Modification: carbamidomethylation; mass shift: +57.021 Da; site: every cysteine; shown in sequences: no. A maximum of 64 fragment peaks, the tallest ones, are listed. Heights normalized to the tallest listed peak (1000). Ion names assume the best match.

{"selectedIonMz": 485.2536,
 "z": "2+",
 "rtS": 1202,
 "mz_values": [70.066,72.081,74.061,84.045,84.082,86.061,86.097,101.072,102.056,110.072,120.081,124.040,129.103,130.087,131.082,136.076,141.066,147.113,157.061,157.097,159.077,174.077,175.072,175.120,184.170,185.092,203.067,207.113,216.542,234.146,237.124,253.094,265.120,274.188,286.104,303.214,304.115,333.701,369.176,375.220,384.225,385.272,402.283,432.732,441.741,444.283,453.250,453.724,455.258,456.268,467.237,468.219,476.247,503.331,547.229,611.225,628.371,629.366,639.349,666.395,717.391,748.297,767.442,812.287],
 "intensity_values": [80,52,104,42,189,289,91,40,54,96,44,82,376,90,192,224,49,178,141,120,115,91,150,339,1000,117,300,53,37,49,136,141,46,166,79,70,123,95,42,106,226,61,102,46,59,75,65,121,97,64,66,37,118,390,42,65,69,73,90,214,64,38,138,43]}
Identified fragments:
m/z 72.081: Imm-V
m/z 74.061: Imm-T
m/z 84.082: Imm-K-NH3
m/z 136.076: Imm-Y
m/z 175.072: a2
m/z 175.120: y1
m/z 203.067: b2
m/z 286.104: b3-H2O
m/z 303.214: y2
m/z 304.115: b3
m/z 333.701: y5(2+)
m/z 375.220: y6-H2O(2+)
m/z 384.225: y6(2+)
m/z 402.283: y3
m/z 432.732: y7-H2O(2+)
m/z 441.741: y7(2+)
m/z 476.247: parent-H2O(2+)
m/z 503.331: y4
m/z 666.395: y5
m/z 767.442: y6
Sequences that fit:
#1 SDTYTVKR	firm, 99%
PTMs: none; Mass error: -0.1 ppm; Share of listed intensity explained: 38%; Bonds covered: 7 of 7; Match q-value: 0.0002; Stretches of unproven order: none

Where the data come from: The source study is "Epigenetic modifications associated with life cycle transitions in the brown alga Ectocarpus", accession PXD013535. The sample under study is from Ectocarpus siliculosus. Digestion enzyme: trypsin. The fragmentation method was HCD, and the measurements were made on Q Exactive HF-X.